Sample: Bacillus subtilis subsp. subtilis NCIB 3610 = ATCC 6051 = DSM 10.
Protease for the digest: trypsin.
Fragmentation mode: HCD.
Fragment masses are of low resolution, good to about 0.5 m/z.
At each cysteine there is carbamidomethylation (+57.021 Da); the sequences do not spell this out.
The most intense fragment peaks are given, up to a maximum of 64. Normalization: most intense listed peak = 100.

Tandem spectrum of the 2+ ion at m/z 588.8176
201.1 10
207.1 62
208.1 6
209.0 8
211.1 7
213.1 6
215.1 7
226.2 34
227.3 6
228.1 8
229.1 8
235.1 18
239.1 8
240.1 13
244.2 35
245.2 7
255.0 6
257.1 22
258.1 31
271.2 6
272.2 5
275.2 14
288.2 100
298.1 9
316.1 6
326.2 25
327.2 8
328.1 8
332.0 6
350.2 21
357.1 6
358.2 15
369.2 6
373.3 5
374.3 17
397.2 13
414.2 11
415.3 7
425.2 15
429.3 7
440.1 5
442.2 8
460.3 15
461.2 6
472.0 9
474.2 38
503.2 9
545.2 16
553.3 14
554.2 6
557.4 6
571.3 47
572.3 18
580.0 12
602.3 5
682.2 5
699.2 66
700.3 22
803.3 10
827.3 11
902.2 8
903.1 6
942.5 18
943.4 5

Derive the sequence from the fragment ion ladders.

From precursor m/z 588.8176 and charge 2+, the neutral mass comes to 1175.621 Da.

The y ions, taken from the C-terminus, build up from water plus a proton (19.018):
y2 275.2: +256.2 = a gap consistent with K/Q + K/Q
y3 374.3: +99.1 = V
y4 503.2: +128.9 = E
y5 602.3: +99.1 = V
y6 699.2: +96.9 = P
y8 942.5: +243.3 = a gap that may be D + K/Q, or E + N, or G + W, or R + S (this step gives no order)
Last y -> MH+ (whole peptide): 234.1 = a gap that may be A + Y, or F + S, or H + P, or M(+15.99) + S (this step gives no order)

From the N-terminus, the b series, with one proton (1.007) as its origin:
b2 235.1: +234.1 = a gap that may be A + Y, or F + S, or H + P, or M(+15.99) + S (this step gives no order)
b ion 803.3: +568.2 = residues not identified by this step
Step from the last b ion to MH+ less water: 355.3 = residues not identified by this step

Together the steps give [gap 234.1][gap 243.3]PVEV[gap 256.2], with each open stretch written as its mass.

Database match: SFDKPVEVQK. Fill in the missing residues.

The gap of 234.1 is SF, calculated 234.100.
The gap of 243.3 is DK, calculated 243.122.
The gap of 256.2 is QK, calculated 256.154.
Total: 1175.619 Da calculated, 1175.621 Da from the precursor.

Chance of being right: 0.99
Marked peaks: 288.2: b5++, 699.2: y6+, 207.1: a2+, 258.1: y2-NH3+, 700.3: y6+ iso1, 257.1: y2-H2O+, 350.2: b3+ or y6++, 235.1: b2+, 942.5: y8+, 374.3: y3+, 545.2: y9++, 460.3: b4-H2O+, 275.2: y2+, 580.0: precursor-H2O++, 414.2: y7++, 803.3: b7+, 503.2: y4+, 472.0: y8++, 557.4: b5-H2O+, 943.4: y8+ iso1, 602.3: y5+